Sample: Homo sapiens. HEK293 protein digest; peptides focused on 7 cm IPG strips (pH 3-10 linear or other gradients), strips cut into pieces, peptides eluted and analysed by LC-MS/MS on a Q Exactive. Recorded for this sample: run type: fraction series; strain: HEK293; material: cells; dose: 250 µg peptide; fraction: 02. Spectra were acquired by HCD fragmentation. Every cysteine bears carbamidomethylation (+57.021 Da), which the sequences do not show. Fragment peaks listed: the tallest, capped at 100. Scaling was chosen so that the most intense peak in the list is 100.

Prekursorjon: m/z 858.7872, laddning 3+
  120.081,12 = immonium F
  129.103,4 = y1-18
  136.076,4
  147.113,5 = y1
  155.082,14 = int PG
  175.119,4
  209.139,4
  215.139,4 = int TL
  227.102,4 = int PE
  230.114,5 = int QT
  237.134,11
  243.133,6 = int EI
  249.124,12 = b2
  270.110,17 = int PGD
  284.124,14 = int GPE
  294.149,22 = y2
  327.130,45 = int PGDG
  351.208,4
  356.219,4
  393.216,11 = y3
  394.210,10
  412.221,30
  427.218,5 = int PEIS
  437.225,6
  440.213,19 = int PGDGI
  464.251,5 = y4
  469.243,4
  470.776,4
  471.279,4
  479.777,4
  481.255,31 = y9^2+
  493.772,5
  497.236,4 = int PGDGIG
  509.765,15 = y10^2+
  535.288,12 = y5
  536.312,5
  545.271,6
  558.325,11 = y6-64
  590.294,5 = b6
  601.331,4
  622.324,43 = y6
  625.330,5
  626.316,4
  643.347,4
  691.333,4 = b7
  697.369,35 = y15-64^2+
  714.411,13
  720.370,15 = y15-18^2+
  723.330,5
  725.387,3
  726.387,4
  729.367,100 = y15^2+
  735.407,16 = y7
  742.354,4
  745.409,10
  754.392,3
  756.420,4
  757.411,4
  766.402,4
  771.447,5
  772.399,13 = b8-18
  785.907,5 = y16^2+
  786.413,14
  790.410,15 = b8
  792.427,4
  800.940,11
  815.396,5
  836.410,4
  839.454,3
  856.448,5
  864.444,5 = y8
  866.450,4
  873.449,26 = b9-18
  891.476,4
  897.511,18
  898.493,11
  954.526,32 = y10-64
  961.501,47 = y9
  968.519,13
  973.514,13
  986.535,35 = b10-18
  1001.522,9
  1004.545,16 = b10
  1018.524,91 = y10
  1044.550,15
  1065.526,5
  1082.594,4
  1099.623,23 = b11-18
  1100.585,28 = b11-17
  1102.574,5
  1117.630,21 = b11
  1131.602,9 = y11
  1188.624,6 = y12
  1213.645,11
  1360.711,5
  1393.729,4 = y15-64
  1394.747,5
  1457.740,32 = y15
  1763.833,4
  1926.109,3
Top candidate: FTGGVQTVTLIPGDGIGPEISAAVM[Oxidation]K, firm, 99%
Chemical formula: C114H188N28O37S | Explained intensity: 72% | Cleavages seen: 18 of 25 | From protein: Isocitrate dehydrogenase [NAD] subunit alpha, mitochondrial (IDH3A, P50213) | Species: Homo sapiens | Observed mass: 2573.340 Da